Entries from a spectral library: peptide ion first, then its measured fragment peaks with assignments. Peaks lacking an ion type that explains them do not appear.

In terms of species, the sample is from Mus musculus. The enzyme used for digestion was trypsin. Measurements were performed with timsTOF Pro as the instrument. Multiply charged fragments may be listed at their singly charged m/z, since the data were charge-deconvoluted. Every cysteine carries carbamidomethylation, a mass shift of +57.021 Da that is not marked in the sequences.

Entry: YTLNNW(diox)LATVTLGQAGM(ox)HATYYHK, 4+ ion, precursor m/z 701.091
560.246 17 int LNNW(diox)
606.284 13 b5
711.341 10 y5
824.358 27 b6
919.439 10 y7
937.442 7 b7
1008.474 8 b8
1091.511 12 b9-H2O
1109.522 11 b9
1190.590 8 b10-H2O
1194.531 14 y10
1310.643 8 y23-H2O^2
1315.614 14 y12-CH4SO
1322.597 9 y11
1361.601 12 y12-H2O
1379.614 95 y12
1428.700 16 y13-CH4SO
1492.695 43 y13
1529.746 16 y14-CH4SO
1575.731 12 y14-H2O
1593.744 100 y14
1692.811 27 y15
1793.861 27 y16
1846.891 13 y17-H2O
1864.899 10 y17
Match confidence: fairly high, 90%